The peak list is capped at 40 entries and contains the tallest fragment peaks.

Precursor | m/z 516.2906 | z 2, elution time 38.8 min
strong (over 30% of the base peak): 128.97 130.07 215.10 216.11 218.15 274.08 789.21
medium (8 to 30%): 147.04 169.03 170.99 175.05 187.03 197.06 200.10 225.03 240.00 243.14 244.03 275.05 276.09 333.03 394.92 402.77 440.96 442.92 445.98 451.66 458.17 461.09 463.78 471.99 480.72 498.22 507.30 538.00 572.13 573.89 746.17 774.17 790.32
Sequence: EITNLKDAK, almost certain, 99%
PTMs: none
Chemical formula: C44H78N12O16
Monoisotopic mass: 1030.5659 Da
Mass error: +0.7 ppm
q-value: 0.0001
Protein match: Early endosome antigen 1 (EEA1, Q15075)
Residues: 1157-1165
Order not fixed by the main ion series: T3-N4
Ions assigned:
147.04 → y1+
218.15 → y2+
333.03 → y3+
461.09 → y4+
789.21 → y7+
451.66 → y8++
243.14 → b2+
458.17 → b4+
128.97 → y1-H2O+
200.10 → y2-H2O+
225.03 → b2-H2O+
215.10 → a2+
507.30 → prec-H2O++
790.32 → y7+ 13C

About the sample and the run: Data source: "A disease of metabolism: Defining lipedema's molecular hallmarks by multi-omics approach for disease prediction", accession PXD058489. Species of origin: Homo sapiens. Conditions of this sample: run type: fraction series; material: subcutaneous adipose tissue; fraction: gel slice 1. enzyme=trypsin. Acquisition was done on Orbitrap Fusion Lumos. Fragments were measured at unit resolution, so match them within 0.5 m/z.